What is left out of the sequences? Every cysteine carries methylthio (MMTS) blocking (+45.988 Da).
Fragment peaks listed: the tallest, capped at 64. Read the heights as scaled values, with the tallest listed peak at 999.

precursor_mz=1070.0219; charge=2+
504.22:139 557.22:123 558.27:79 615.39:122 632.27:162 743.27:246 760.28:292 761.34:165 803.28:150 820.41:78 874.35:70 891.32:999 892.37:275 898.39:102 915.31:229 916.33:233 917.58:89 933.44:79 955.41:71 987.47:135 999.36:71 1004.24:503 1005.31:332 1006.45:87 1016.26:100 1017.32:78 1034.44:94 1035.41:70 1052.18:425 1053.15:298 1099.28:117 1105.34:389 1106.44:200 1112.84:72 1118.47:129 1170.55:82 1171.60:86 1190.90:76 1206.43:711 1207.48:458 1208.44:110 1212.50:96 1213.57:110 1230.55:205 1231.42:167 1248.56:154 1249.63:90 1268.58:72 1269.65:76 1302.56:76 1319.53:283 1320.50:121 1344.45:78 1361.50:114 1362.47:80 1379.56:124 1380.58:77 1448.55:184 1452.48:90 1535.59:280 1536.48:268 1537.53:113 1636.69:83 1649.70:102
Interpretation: FQNTLSEITTLMQQNNEK
Confidence in the match: 0.99
Molecular formula: C90H147N25O33S | Theoretical neutral mass: 2138.0314 Da | Precursor mass error: -1.0 ppm | Explained intensity: 72% | From protein: Alpha-taxilin (BEMITA_LOCUS9679, A0A9P0C5W7) | Location: 245-262 | Protein's organism: Bemisia tabaci
Peak assignments:
504.22	y4
632.27	y5
760.28	y6
891.32	y7
1004.24	y8
1105.34	y9
1206.43	y10
1319.53	y11
1448.55	y12
1535.59	y13
820.41	b7
933.44	b8
1034.44	b9
1248.56	b11
1379.56	b12
743.27	y6-NH3
874.35	y7-NH3
1302.56	y11-NH3
803.28	b7-NH3
915.31	b8-H2O
916.33	b8-NH3
1118.47	b10-NH3
1230.55	b11-H2O
1361.50	b12-H2O
761.34	y6 13C
892.37	y7 13C
1005.31	y8 13C
1035.41	b9 13C
1106.44	y9 13C
1207.48	y10 13C
1231.42	b11-H2O 13C
1249.63	b11 13C
1320.50	y11 13C
1362.47	b12-H2O 13C
1380.58	b12 13C
1536.48	y13 13C

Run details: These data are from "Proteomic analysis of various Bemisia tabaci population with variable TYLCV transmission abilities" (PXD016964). Source species: Bemisia tabaci. Conditions of this sample: material: whole adult insects; medium: cotton seedlings. Enzyme: trypsin. Spectra from LTQ Orbitrap Velos. Fragment m/z values are accurate only to about 0.5.